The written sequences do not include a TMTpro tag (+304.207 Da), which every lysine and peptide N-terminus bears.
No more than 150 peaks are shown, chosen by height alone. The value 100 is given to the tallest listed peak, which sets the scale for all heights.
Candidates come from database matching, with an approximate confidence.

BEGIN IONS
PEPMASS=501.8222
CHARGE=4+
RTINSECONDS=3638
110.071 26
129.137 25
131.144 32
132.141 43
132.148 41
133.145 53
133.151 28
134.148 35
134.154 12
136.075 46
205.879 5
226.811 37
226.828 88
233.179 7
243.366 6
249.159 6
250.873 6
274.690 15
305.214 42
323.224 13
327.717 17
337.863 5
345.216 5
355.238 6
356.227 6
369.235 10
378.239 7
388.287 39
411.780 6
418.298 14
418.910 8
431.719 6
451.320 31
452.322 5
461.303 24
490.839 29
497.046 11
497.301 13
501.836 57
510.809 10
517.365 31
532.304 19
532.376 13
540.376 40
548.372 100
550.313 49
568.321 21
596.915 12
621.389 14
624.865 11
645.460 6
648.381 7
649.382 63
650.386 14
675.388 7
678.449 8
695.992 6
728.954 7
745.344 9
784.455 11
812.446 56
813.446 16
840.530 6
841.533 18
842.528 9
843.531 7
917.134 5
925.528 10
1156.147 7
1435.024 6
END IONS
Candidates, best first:
1. TGSVYIVKPK | 99%
Elemental formula: C75[13C]21H161N15[15N]6O23
Precursor mass error: -0.2 ppm
Intensity explained: 60%
Backbone bonds with an ion: 7 of 9
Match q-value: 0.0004
Observed mass: 2003.260 Da
Residues the ladder does not order: T1-S3
What each peak is: 129.137 reporter | 131.144 reporter | 132.141 reporter | 132.148 reporter | 133.145 reporter | 133.151 reporter | 134.148 reporter | 134.154 reporter | 136.075 immonium Y | 274.690 y2 2+ | 305.214 intact tag | 451.320 y1 | 452.322 y1 13C | 490.839 y3 2+ | 532.304 b3-H2O | 532.376 int VK | 540.376 y4 2+ | 548.372 y2 | 550.313 b3 | 596.915 y5 2+ | 621.389 a4 | 645.460 int IVK | 649.382 b4 | 650.386 b4 13C | 678.449 y6 2+ | 728.954 b8 2+ | 784.455 a5 | 812.446 b5 | 813.446 b5 13C | 925.528 b6

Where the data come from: Cleavage enzyme: trypsin. Acquisition instrument: Orbitrap Fusion Lumos.